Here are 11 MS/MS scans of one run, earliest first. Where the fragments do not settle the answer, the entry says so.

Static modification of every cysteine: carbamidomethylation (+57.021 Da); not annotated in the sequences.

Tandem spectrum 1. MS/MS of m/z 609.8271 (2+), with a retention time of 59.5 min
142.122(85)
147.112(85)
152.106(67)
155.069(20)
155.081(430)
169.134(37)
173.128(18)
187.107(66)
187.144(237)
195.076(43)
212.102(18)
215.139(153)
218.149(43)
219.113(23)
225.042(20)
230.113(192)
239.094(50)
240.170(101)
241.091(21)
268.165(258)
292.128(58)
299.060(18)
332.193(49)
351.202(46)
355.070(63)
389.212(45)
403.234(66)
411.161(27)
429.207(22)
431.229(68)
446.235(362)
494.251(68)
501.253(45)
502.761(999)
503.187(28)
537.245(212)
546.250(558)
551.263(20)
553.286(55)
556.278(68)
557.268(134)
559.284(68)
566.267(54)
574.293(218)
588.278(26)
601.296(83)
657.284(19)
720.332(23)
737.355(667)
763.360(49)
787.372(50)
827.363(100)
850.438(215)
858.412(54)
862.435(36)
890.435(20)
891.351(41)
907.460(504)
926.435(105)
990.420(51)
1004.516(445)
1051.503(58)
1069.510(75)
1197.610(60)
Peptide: LTPGIYQGGNAK [99%]
PTMs: none
Chemical formula: C54H87N15O17
Calculated monoisotopic mass: 1217.6404 Da
Stretches of unproven order: none
Assignments:
142.122(85) ?
147.112(85) y1
152.106(67) ?
155.069(20) ?
155.081(430) internal-PG
169.134(37) ?
173.128(18) ?
187.107(66) ?
187.144(237) a2
195.076(43) ?
212.102(18) ?
215.139(153) b2
218.149(43) y2
219.113(23) ?
225.042(20) ?
230.113(192) ?
239.094(50) ?
240.170(101) ?
241.091(21) ?
268.165(258) internal-PGI
292.128(58) internal-YQ
299.060(18) ?
332.193(49) y3
351.202(46) b4-H2O
355.070(63) ?
389.212(45) y4
403.234(66) ?
411.161(27) ?
429.207(22) y5-NH3
431.229(68) internal-PGIY
446.235(362) y5
494.251(68) y10-NH3++
501.253(45) ?
502.761(999) y10++
503.187(28) ?
537.245(212) ?
546.250(558) ?
551.263(20) ?
553.286(55) y11++
556.278(68) ?
557.268(134) y6-NH3
559.284(68) internal-PGIYQ
566.267(54) ?
574.293(218) y6
588.278(26) ?
601.296(83) ?
657.284(19) ?
720.332(23) y7-NH3
737.355(667) y7
763.360(49) ?
787.372(50) ?
827.363(100) ?
850.438(215) y8
858.412(54) ?
862.435(36) ?
890.435(20) y9-NH3
891.351(41) ?
907.460(504) y9
926.435(105) ?
990.420(51) ?
1004.516(445) y10
1051.503(58) ?
1069.510(75) ?
1197.610(60) ?

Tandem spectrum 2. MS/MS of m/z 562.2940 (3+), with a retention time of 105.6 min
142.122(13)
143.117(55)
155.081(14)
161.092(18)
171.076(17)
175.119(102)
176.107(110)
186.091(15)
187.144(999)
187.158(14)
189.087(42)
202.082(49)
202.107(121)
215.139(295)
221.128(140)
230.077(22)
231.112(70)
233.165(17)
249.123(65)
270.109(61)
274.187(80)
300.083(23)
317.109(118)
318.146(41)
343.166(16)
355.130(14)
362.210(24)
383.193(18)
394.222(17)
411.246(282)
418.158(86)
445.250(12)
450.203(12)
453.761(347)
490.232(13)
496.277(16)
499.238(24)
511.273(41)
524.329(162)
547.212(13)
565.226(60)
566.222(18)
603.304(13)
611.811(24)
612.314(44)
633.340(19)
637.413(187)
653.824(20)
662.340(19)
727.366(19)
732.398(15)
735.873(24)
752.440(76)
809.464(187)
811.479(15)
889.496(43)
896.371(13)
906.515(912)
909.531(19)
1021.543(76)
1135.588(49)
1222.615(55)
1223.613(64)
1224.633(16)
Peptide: TLFTSNDPGDLIHVR [99%]
PTMs: none
Chemical formula: C74H117N21O24
Calculated monoisotopic mass: 1683.8580 Da
Organism: Bdellovibrio bacteriovorus
Stretches of unproven order: T1-L2
Assignments:
142.122(13) ?
143.117(55) ?
155.081(14) internal-PG
161.092(18) internal-TS-CO
171.076(17) internal-TS-H2O
175.119(102) y1
176.107(110) ?
186.091(15) ?
187.144(999) a2
187.158(14) ?
189.087(42) internal-TS
202.082(49) internal-SN
202.107(121) ?
215.139(295) b2
221.128(140) internal-FT-CO
230.077(22) internal-ND
231.112(70) internal-FT-H2O
233.165(17) ?
249.123(65) internal-FT
270.109(61) internal-DPG
274.187(80) y2
300.083(23) ?
317.109(118) internal-SND
318.146(41) ?
343.166(16) ?
355.130(14) ?
362.210(24) b3
383.193(18) internal-PGDL
394.222(17) y3-NH3
411.246(282) y3
418.158(86) internal-TSND
445.250(12) ?
450.203(12) ?
453.761(347) y8++
490.232(13) ?
496.277(16) internal-PGDLI
499.238(24) ?
511.273(41) y9++
524.329(162) y4
547.212(13) ?
565.226(60) ?
566.222(18) ?
603.304(13) y11-NH3++
611.811(24) y11++
612.314(44) ?
633.340(19) ?
637.413(187) y5
653.824(20) y12-NH3++
662.340(19) y12++
727.366(19) ?
732.398(15) ?
735.873(24) y13++
752.440(76) y6
809.464(187) y7
811.479(15) ?
889.496(43) y8-NH3
896.371(13) ?
906.515(912) y8
909.531(19) ?
1021.543(76) y9
1135.588(49) y10
1222.615(55) y11
1223.613(64) y11 isotope
1224.633(16) ?

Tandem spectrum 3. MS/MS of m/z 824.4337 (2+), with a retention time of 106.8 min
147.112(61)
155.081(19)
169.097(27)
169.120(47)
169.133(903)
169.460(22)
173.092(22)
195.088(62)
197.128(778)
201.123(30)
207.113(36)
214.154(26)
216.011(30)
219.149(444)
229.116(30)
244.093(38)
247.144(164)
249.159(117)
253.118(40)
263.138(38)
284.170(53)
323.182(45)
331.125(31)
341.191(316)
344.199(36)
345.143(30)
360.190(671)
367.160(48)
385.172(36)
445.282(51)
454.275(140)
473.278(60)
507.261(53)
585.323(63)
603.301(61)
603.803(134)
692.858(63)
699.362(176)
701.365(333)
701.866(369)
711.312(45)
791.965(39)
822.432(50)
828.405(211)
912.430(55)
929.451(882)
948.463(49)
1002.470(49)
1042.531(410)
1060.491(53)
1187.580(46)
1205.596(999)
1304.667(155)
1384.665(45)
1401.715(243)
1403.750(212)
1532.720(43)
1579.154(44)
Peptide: FVPVYITENMIGHK [99%]
PTMs: none
Chemical formula: C77H118N18O20S
Calculated monoisotopic mass: 1646.8490 Da
Organism: Bdellovibrio bacteriovorus
Stretches of unproven order: F1-V2
Assignments:
147.112(61) y1
155.081(19) ?
169.097(27) ?
169.120(47) ?
169.133(903) internal-VP-CO
169.460(22) ?
173.092(22) ?
195.088(62) internal-GH
197.128(778) internal-VP
201.123(30) ?
207.113(36) ?
214.154(26) ?
216.011(30) ?
219.149(444) a2
229.116(30) ?
244.093(38) internal-EN
247.144(164) b2
249.159(117) ?
253.118(40) ?
263.138(38) internal-VY
284.170(53) y2
323.182(45) y3-H2O
331.125(31) ?
341.191(316) y3
344.199(36) b3
345.143(30) ?
360.190(671) internal-PVY
367.160(48) ?
385.172(36) ?
445.282(51) ?
454.275(140) y4
473.278(60) internal-PVYI
507.261(53) ?
585.323(63) y5
603.301(61) y10++
603.803(134) ?
692.858(63) y12-NH3++
699.362(176) y6
701.365(333) y12++
701.866(369) y12++ isotope
711.312(45) ?
791.965(39) ?
822.432(50) ?
828.405(211) y7
912.430(55) y8-NH3
929.451(882) y8
948.463(49) ?
1002.470(49) ?
1042.531(410) y9
1060.491(53) ?
1187.580(46) y10-H2O
1205.596(999) y10
1304.667(155) y11
1384.665(45) ?
1401.715(243) y12
1403.750(212) ?
1532.720(43) ?
1579.154(44) ?

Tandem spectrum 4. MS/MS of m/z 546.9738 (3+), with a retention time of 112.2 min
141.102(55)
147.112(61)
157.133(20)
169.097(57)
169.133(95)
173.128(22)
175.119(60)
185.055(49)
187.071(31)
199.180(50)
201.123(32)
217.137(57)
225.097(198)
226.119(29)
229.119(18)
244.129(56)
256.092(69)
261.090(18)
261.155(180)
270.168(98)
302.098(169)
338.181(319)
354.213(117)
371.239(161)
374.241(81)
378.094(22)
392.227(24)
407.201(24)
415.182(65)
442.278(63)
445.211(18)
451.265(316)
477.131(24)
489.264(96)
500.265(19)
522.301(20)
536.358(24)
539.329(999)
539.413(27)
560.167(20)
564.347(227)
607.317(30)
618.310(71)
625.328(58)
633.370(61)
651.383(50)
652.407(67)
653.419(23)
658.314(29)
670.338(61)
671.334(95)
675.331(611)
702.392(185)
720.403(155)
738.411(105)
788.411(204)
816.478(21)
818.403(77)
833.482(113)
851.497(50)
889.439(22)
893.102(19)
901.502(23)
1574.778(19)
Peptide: SHILISSLLGEDLNK [99%]
PTMs: none
Chemical formula: C72H123N19O24
Calculated monoisotopic mass: 1637.8988 Da
Organism: Bdellovibrio bacteriovorus
Stretches of unproven order: S1-H2
Assignments:
141.102(55) ?
147.112(61) y1
157.133(20) ?
169.097(57) ?
169.133(95) ?
173.128(22) internal-IS-CO
175.119(60) ?
185.055(49) ?
187.071(31) internal-GE
199.180(50) ?
201.123(32) internal-IS
217.137(57) ?
225.097(198) b2
226.119(29) ?
229.119(18) internal-DL
244.129(56) y2-NH3
256.092(69) ?
261.090(18) ?
261.155(180) y2
270.168(98) ?
302.098(169) internal-GED
338.181(319) b3
354.213(117) ?
371.239(161) ?
374.241(81) y3
378.094(22) ?
392.227(24) ?
407.201(24) ?
415.182(65) internal-LGED
442.278(63) ?
445.211(18) ?
451.265(316) b4
477.131(24) ?
489.264(96) y4
500.265(19) ?
522.301(20) ?
536.358(24) a5
539.329(999) ?
539.413(27) ?
560.167(20) ?
564.347(227) b5
607.317(30) ?
618.310(71) y5
625.328(58) ?
633.370(61) b6-H2O
651.383(50) b6
652.407(67) ?
653.419(23) ?
658.314(29) y6-NH3
670.338(61) ?
671.334(95) ?
675.331(611) y6
702.392(185) ?
720.403(155) b7-H2O
738.411(105) b7
788.411(204) y7
816.478(21) ?
818.403(77) ?
833.482(113) b8-H2O
851.497(50) b8
889.439(22) ?
893.102(19) ?
901.502(23) y8
1574.778(19) ?

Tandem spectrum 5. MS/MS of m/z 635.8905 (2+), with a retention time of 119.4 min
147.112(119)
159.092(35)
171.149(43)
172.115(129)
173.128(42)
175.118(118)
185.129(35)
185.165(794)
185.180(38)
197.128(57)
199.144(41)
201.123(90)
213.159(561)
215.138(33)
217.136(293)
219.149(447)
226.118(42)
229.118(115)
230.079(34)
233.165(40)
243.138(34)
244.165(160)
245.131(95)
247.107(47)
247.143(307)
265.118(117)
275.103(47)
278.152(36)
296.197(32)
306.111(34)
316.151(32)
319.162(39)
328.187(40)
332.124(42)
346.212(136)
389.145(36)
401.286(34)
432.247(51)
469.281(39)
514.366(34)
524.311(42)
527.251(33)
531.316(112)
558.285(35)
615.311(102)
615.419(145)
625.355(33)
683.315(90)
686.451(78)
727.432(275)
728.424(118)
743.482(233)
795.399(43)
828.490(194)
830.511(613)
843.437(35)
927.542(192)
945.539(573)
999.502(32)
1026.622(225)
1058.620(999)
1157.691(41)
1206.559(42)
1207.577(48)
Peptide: IVLDSGATLLIR [99%]
PTMs: none
Chemical formula: C57H103N15O17
Calculated monoisotopic mass: 1269.7656 Da
Organism: Bdellovibrio bacteriovorus
Stretches of unproven order: none
Assignments:
147.112(119) ?
159.092(35) ?
171.149(43) ?
172.115(129) ?
173.128(42) ?
175.118(118) y1
185.129(35) ?
185.165(794) a2
185.180(38) ?
197.128(57) internal-TL-H2O
199.144(41) ?
201.123(90) internal-LD-CO
213.159(561) b2
215.138(33) internal-TL
217.136(293) ?
219.149(447) ?
226.118(42) ?
229.118(115) internal-LD
230.079(34) ?
233.165(40) ?
243.138(34) ?
244.165(160) ?
245.131(95) ?
247.107(47) ?
247.143(307) ?
265.118(117) ?
275.103(47) ?
278.152(36) ?
296.197(32) ?
306.111(34) ?
316.151(32) internal-LDS
319.162(39) ?
328.187(40) internal-VLD
332.124(42) ?
346.212(136) ?
389.145(36) ?
401.286(34) y3
432.247(51) ?
469.281(39) ?
514.366(34) y4
524.311(42) ?
527.251(33) ?
531.316(112) ?
558.285(35) ?
615.311(102) ?
615.419(145) y5
625.355(33) ?
683.315(90) ?
686.451(78) y6
727.432(275) ?
728.424(118) ?
743.482(233) y7
795.399(43) ?
828.490(194) ?
830.511(613) y8
843.437(35) ?
927.542(192) ?
945.539(573) y9
999.502(32) ?
1026.622(225) ?
1058.620(999) y10
1157.691(41) y11
1206.559(42) ?
1207.577(48) ?

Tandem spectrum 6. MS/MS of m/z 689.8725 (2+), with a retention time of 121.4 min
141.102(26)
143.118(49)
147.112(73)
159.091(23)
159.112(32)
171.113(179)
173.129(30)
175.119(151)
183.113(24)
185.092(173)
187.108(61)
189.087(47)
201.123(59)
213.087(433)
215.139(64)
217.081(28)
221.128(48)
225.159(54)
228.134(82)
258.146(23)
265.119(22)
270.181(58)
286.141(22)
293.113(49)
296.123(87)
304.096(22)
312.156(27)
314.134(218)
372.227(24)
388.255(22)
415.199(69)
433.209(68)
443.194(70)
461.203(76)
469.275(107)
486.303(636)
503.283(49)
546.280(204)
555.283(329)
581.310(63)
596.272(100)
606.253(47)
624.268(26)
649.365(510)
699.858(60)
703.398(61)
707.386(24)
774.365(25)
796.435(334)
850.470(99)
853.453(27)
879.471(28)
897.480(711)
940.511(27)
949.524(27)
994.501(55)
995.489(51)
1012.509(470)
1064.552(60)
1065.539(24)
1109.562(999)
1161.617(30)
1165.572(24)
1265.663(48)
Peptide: LGVPDTFYPTLR [99%]
PTMs: none
Chemical formula: C65H99N15O18
Calculated monoisotopic mass: 1377.7293 Da
Organism: Bdellovibrio bacteriovorus
Stretches of unproven order: P9-L11
Assignments:
141.102(26) ?
143.118(49) a2
147.112(73) ?
159.091(23) ?
159.112(32) ?
171.113(179) b2
173.129(30) ?
175.119(151) y1
183.113(24) ?
185.092(173) internal-PD-CO
187.108(61) ?
189.087(47) internal-DT-CO
201.123(59) ?
213.087(433) internal-PD
215.139(64) internal-TL
217.081(28) internal-DT
221.128(48) ?
225.159(54) ?
228.134(82) ?
258.146(23) ?
265.119(22) ?
270.181(58) b3
286.141(22) ?
293.113(49) ?
296.123(87) internal-PDT-H2O
304.096(22) ?
312.156(27) internal-VPD
314.134(218) internal-PDT
372.227(24) y3-NH3
388.255(22) ?
415.199(69) ?
433.209(68) ?
443.194(70) ?
461.203(76) internal-PDTF
469.275(107) y4-NH3
486.303(636) y4
503.283(49) ?
546.280(204) y9-H2O++
555.283(329) y9++
581.310(63) ?
596.272(100) ?
606.253(47) ?
624.268(26) internal-PDTFY
649.365(510) y5
699.858(60) ?
703.398(61) ?
707.386(24) ?
774.365(25) ?
796.435(334) y6
850.470(99) ?
853.453(27) ?
879.471(28) y7-H2O
897.480(711) y7
940.511(27) ?
949.524(27) ?
994.501(55) y8-H2O
995.489(51) y8-NH3
1012.509(470) y8
1064.552(60) ?
1065.539(24) ?
1109.562(999) y9
1161.617(30) ?
1165.572(24) ?
1265.663(48) y11

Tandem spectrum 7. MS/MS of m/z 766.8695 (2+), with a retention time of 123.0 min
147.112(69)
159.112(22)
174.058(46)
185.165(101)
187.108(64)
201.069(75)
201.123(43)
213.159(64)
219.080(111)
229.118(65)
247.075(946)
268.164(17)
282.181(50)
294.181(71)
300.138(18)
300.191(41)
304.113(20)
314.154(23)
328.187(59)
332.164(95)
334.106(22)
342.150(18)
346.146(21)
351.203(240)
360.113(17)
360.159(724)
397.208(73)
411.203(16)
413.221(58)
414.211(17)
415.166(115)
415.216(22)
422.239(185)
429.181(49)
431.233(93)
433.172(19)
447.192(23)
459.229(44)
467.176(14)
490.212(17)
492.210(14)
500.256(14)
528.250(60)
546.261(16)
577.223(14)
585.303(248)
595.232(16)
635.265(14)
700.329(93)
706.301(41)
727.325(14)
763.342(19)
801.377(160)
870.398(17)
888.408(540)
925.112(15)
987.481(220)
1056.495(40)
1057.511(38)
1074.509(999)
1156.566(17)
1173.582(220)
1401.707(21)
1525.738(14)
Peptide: MDLVSVSTDYAGFK [99%]
PTMs: none
Chemical formula: C68H105N15O23S
Calculated monoisotopic mass: 1531.7228 Da
Organism: Bdellovibrio bacteriovorus
Stretches of unproven order: M1-D2
Assignments:
147.112(69) y1
159.112(22) internal-VS-CO
174.058(46) ?
185.165(101) internal-LV-CO
187.108(64) internal-VS
201.069(75) ?
201.123(43) internal-DL-CO
213.159(64) internal-LV
219.080(111) a2
229.118(65) internal-DL
247.075(946) b2
268.164(17) ?
282.181(50) internal-LVS-H2O
294.181(71) y2
300.138(18) ?
300.191(41) internal-LVS
304.113(20) internal-STD
314.154(23) ?
328.187(59) internal-DLV
332.164(95) a3
334.106(22) ?
342.150(18) b3-H2O
346.146(21) ?
351.203(240) y3
360.113(17) ?
360.159(724) b3
397.208(73) ?
411.203(16) ?
413.221(58) ?
414.211(17) ?
415.166(115) ?
415.216(22) internal-DLVS
422.239(185) y4
429.181(49) ?
431.233(93) a4
433.172(19) ?
447.192(23) ?
459.229(44) b4
467.176(14) internal-STDY
490.212(17) ?
492.210(14) ?
500.256(14) ?
528.250(60) b5-H2O
546.261(16) b5
577.223(14) ?
585.303(248) y5
595.232(16) ?
635.265(14) ?
700.329(93) y6
706.301(41) ?
727.325(14) ?
763.342(19) ?
801.377(160) y7
870.398(17) y8-H2O
888.408(540) y8
925.112(15) ?
987.481(220) y9
1056.495(40) y10-H2O
1057.511(38) ?
1074.509(999) y10
1156.566(17) ?
1173.582(220) y11
1401.707(21) ?
1525.738(14) ?

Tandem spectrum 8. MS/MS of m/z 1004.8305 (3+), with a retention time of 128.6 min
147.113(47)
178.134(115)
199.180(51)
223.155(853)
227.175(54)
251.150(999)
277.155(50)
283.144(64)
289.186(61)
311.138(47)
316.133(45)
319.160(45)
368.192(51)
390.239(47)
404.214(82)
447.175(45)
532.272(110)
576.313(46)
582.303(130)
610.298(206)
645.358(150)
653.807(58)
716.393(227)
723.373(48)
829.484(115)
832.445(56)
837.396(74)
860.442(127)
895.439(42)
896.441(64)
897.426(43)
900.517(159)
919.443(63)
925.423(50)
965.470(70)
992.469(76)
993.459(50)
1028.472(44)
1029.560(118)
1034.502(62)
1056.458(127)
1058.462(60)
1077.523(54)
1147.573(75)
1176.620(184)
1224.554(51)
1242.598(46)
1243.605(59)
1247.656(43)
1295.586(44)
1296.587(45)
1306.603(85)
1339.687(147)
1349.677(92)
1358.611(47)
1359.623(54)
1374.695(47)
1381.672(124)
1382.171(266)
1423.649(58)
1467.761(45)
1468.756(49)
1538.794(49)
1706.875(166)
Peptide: HLPLDFHPM(ox)AMPAAQYFEAIALQDAAK [50%]; alternatively HLPLDFHPMAM(ox)PAAQYFEAIALQDAAK [45%]
Organism: Bdellovibrio bacteriovorus
Assignments for the first candidate:
147.113(47) y1
178.134(115) ?
199.180(51) ?
223.155(853) a2
227.175(54) ?
251.150(999) b2
277.155(50) ?
283.144(64) internal-YF-CO
289.186(61) y3
311.138(47) internal-YF
316.133(45) internal-PM(ox)A
319.160(45) ?
368.192(51) internal-PAAQ
390.239(47) ?
404.214(82) y4
447.175(45) internal-PM(ox)AM
532.272(110) y5
576.313(46) b5
582.303(130) ?
610.298(206) internal-PLDFH
645.358(150) y6
653.807(58) b11++
716.393(227) y7
723.373(48) b6
829.484(115) y8
832.445(56) a7
837.396(74) b15++
860.442(127) b7
895.439(42) ?
896.441(64) ?
897.426(43) ?
900.517(159) y9
919.443(63) ?
925.423(50) ?
965.470(70) ?
992.469(76) b17++
993.459(50) ?
1028.472(44) ?
1029.560(118) y10
1034.502(62) ?
1056.458(127) ?
1058.462(60) ?
1077.523(54) ?
1147.573(75) ?
1176.620(184) y11
1224.554(51) ?
1242.598(46) ?
1243.605(59) ?
1247.656(43) ?
1295.586(44) ?
1296.587(45) ?
1306.603(85) b11
1339.687(147) y12
1349.677(92) y25-CH4SO++
1358.611(47) ?
1359.623(54) ?
1374.695(47) ?
1381.672(124) y25++
1382.171(266) y25++ isotope
1423.649(58) ?
1467.761(45) y13
1468.756(49) y13 isotope
1538.794(49) y14
1706.875(166) y16

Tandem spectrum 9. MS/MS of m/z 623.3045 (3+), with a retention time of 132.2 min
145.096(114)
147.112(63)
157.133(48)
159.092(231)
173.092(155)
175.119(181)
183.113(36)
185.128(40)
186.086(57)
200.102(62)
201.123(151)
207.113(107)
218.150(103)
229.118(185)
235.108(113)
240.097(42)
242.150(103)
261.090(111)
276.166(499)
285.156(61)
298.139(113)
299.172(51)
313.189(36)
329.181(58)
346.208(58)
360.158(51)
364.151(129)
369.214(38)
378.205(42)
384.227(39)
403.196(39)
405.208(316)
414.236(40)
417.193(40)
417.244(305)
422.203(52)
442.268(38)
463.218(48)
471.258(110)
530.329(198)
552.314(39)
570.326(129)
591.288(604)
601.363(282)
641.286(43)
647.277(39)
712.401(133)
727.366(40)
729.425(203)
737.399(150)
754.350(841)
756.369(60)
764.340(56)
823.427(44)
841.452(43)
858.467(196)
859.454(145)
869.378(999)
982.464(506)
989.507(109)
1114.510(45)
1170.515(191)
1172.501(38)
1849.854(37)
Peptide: TALQGVQGMLDYWETR [99%]
PTMs: none
Chemical formula: C82H126N22O26S
Calculated monoisotopic mass: 1866.8934 Da
Organism: Bdellovibrio bacteriovorus
Stretches of unproven order: T1-A2, L3-Q4, G8-M9
Assignments:
145.096(114) a2
147.112(63) ?
157.133(48) internal-AL-CO
159.092(231) imm W
173.092(155) b2
175.119(181) y1
183.113(36) ?
185.128(40) internal-AL
186.086(57) internal-QG
200.102(62) ?
201.123(151) ?
207.113(107) ?
218.150(103) ?
229.118(185) ?
235.108(113) ?
240.097(42) ?
242.150(103) internal-LQ
261.090(111) ?
276.166(499) y2
285.156(61) internal-QGV
298.139(113) ?
299.172(51) internal-LQG
313.189(36) internal-ALQ
329.181(58) ?
346.208(58) ?
360.158(51) internal-MLD
364.151(129) ?
369.214(38) ?
378.205(42) ?
384.227(39) ?
403.196(39) ?
405.208(316) y3
414.236(40) b4
417.193(40) ?
417.244(305) ?
422.203(52) ?
442.268(38) ?
463.218(48) ?
471.258(110) b5
530.329(198) ?
552.314(39) b6-H2O
570.326(129) b6
591.288(604) y4
601.363(282) ?
641.286(43) y10-NH3++
647.277(39) ?
712.401(133) ?
727.366(40) ?
729.425(203) ?
737.399(150) b8-H2O
754.350(841) y5
756.369(60) ?
764.340(56) ?
823.427(44) ?
841.452(43) ?
858.467(196) ?
859.454(145) ?
869.378(999) y6
982.464(506) y7
989.507(109) ?
1114.510(45) ?
1170.515(191) y9
1172.501(38) ?
1849.854(37) ?
Probably co-isolated: IDSVSFEVMEQALAQAK (3+, m/z 622.65): y1 147.112, y2 218.150, b2 229.118, y3 346.208, y4 417.244, y5 530.329, y6 601.363, y7 729.425, y8 858.467, y9 989.507

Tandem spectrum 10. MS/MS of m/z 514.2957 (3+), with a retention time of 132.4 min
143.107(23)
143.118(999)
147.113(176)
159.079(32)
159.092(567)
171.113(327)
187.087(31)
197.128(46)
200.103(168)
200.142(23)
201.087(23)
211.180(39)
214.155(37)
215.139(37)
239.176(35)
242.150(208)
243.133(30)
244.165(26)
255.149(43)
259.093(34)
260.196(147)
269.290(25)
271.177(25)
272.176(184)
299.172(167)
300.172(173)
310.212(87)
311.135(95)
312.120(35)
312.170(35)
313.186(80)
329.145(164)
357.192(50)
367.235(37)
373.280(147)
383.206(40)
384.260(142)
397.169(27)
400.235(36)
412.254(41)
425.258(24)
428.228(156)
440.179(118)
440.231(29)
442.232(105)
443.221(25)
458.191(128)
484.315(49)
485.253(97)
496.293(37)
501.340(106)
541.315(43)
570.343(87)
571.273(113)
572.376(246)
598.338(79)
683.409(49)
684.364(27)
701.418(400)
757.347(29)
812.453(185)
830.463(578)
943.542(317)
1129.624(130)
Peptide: GIAGIWLEEAQILK [99%]
PTMs: none
Chemical formula: C72H117N17O20
Calculated monoisotopic mass: 1539.8661 Da
Organism: Bdellovibrio bacteriovorus
Stretches of unproven order: G1-I2
Assignments:
143.107(23) ?
143.118(999) a2
147.113(176) y1
159.079(32) ?
159.092(567) imm W
171.113(327) b2
187.087(31) ?
197.128(46) ?
200.103(168) internal-AQ
200.142(23) ?
201.087(23) internal-EA
211.180(39) ?
214.155(37) a3
215.139(37) internal-LE-CO
239.176(35) ?
242.150(208) b3
243.133(30) internal-LE
244.165(26) ?
255.149(43) ?
259.093(34) internal-EE
260.196(147) y2
269.290(25) ?
271.177(25) a4
272.176(184) internal-IW-CO
299.172(167) b4
300.172(173) internal-IW
310.212(87) ?
311.135(95) internal-EAQ-H2O
312.120(35) ?
312.170(35) ?
313.186(80) internal-AQI
329.145(164) internal-EAQ
357.192(50) internal-GIW
367.235(37) ?
373.280(147) y3
383.206(40) ?
384.260(142) a5
397.169(27) ?
400.235(36) ?
412.254(41) b5
425.258(24) ?
428.228(156) internal-AGIW
440.179(118) ?
440.231(29) ?
442.232(105) internal-EAQI
443.221(25) ?
458.191(128) internal-EEAQ
484.315(49) y4-NH3
485.253(97) ?
496.293(37) ?
501.340(106) y4
541.315(43) ?
570.343(87) a6
571.273(113) ?
572.376(246) y5
598.338(79) b6
683.409(49) y6-H2O
684.364(27) ?
701.418(400) y6
757.347(29) ?
812.453(185) y7-H2O
830.463(578) y7
943.542(317) y8
1129.624(130) y9

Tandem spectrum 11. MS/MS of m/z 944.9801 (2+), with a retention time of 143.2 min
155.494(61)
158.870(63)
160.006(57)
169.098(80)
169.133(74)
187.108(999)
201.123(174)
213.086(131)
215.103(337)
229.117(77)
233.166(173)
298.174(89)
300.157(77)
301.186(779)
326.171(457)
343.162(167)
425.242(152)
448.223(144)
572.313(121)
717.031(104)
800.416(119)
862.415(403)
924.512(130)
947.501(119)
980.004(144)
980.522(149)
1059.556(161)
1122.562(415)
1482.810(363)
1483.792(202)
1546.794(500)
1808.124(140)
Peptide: DVQPDIVFLDIWM(ox)PGK [90%]
PTMs: oxidation on M13
Chemical formula: C88H133N19O25S
Calculated monoisotopic mass: 1887.9441 Da
Organism: Bdellovibrio bacteriovorus
Stretches of unproven order: D1-V2, P4-V7, F8-L9, D10-W12, P14-K16
Assignments:
155.494(61) ?
158.870(63) ?
160.006(57) ?
169.098(80) ?
169.133(74) ?
187.108(999) a2
201.123(174) internal-DI-CO
213.086(131) internal-PD
215.103(337) b2
229.117(77) internal-DI
233.166(173) ?
298.174(89) ?
300.157(77) ?
301.186(779) y3
326.171(457) internal-PDI
343.162(167) b3
425.242(152) internal-PDIV
448.223(144) y4
572.313(121) ?
717.031(104) ?
800.416(119) ?
862.415(403) y7
924.512(130) ?
947.501(119) ?
980.004(144) ?
980.522(149) ?
1059.556(161) ?
1122.562(415) y9
1482.810(363) ?
1483.792(202) ?
1546.794(500) y13
1808.124(140) ?

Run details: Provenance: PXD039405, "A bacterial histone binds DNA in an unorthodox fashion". Sample conditions: organism: Bdellovibrio bacteriovorus; material: cells; extract: whole cell extract; method: Q Exactive, HCD, 120 min gradient. Enzyme: trypsin. Fragmentation mode: HCD.